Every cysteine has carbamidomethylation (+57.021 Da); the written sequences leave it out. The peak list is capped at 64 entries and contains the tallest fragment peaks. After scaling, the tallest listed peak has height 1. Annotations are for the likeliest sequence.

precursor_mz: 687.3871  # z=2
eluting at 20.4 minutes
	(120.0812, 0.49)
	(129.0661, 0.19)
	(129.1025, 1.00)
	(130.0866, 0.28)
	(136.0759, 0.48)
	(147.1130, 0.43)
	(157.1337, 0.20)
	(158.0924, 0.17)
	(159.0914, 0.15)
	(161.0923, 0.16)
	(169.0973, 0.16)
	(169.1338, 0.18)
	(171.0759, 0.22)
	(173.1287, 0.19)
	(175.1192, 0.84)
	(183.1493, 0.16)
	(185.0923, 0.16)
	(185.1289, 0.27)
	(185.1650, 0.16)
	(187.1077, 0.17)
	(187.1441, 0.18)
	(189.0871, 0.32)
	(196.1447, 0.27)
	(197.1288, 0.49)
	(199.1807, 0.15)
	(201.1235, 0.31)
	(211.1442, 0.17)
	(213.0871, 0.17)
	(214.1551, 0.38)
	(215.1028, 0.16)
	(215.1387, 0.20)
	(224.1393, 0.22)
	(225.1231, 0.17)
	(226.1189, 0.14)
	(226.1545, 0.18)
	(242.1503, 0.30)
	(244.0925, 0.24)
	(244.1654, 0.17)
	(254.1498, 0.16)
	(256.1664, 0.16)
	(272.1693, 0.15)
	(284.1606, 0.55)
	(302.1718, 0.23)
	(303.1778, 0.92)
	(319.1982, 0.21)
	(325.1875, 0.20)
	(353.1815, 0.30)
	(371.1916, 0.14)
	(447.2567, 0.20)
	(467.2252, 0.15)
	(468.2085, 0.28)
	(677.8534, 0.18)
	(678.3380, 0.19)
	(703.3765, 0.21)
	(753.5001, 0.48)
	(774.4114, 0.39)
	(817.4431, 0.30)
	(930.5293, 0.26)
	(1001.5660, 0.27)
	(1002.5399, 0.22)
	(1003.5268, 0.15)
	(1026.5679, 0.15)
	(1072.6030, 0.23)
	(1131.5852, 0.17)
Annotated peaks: 129.10 [y1-H2O]; 130.09 [y1-NH3]; 147.11 [y1]; 161.09 [a2]; 171.08 [b2-H2O]; 189.09 [b2]; 201.12 [y2-NH3]; 256.17 [internal LAA]; 284.16 [b3-H2O]; 302.17 [b3]; 319.20 [y3]; 353.18 [internal LEQ-H2O]; 371.19 [internal LEQ]; 447.26 [y4]; 817.44 [y7]; 930.53 [y8]; 1001.57 [y9]; 1072.60 [y10]
Potential peptides:
#1 TSLAALEQIQTAK [99%]
PTMs: none
Elemental formula: C59H104N16O21
Precursor mass error: +2.5 ppm
Intensity explained: 32%
From protein: GRIP1-associated protein 1 (GRIPAP1, Q4V328)
Measured neutral mass: 1372.760 Da
Stretches of unproven order: T1-S2, E7-I9, T11-A12

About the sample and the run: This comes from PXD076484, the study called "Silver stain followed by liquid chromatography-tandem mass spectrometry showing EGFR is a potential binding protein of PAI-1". Material from Homo sapiens was analysed. Digestion of the proteins employed trypsin. Spectra were recorded on Q Exactive Plus using HCD fragmentation.